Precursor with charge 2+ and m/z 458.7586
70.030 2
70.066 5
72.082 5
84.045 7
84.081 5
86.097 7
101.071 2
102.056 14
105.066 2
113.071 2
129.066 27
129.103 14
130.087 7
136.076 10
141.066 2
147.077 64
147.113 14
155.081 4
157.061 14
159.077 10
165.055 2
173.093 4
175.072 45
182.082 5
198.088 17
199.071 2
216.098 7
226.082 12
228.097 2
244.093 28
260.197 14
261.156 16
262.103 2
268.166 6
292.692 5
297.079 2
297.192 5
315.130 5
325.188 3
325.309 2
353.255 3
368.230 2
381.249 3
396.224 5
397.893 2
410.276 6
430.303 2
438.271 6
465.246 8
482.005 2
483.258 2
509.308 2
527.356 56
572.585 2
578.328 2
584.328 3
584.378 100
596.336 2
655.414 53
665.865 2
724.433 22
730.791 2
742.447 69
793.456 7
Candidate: SSSAGPGLLK
Assignment confidence: firm
Molecular formula: C39H69N11O14
Theoretical neutral mass: 915.5025 Da
Precursor mass error: +0.1 ppm
Backbone bonds with an ion: 7 of 9
Neutral mass: 915.503 Da
Order not shown by the fragments: G7-L8
Peak annotations:
70.030 2 ?
70.066 5 imm. P
72.082 5 ?
84.045 7 ?
84.081 5 imm. K-NH3
86.097 7 imm. L/I
101.071 2 internal AG-CO
102.056 14 ?
105.066 2 ?
113.071 2 ?
129.066 27 internal AG
129.103 14 y1-H2O
130.087 7 y1-NH3
136.076 10 ?
141.066 2 internal SA-H2O
147.077 64 a2
147.113 14 y1
155.081 4 internal GP
157.061 14 b2-H2O
159.077 10 internal SA
165.055 2 ?
173.093 4 ?
175.072 45 b2
182.082 5 ?
198.088 17 internal SAG-H2O
199.071 2 ?
216.098 7 internal SAG
226.082 12 ?
228.097 2 ?
244.093 28 b3-H2O
260.197 14 y2
261.156 16 ?
262.103 2 b3
268.166 6 internal PGL
292.692 5 y6++
297.079 2 ?
297.192 5 ?
315.130 5 b4-H2O
325.188 3 internal GPGL
325.309 2 ?
353.255 3 ?
368.230 2 ?
381.249 3 internal PGLL
396.224 5 ?
397.893 2 ?
410.276 6 ?
430.303 2 y4
438.271 6 ?
465.246 8 ?
482.005 2 ?
483.258 2 ?
509.308 2 ?
527.356 56 y5
572.585 2 ?
578.328 2 ?
584.328 3 ?
584.378 100 y6
596.336 2 ?
655.414 53 y7
665.865 2 ?
724.433 22 y8-H2O
730.791 2 ?
742.447 69 y8
793.456 7 ?

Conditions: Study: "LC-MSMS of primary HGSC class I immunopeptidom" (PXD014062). Sample organism: Homo sapiens. Sample details: material: ovarian tumor tissue; clinical group: high-grade serous ovarian carcinoma; extract: MHC class I immunoprecipitated peptides (W6/32). These are peptides measured without any protease digest. Instrument | Q Exactive HF.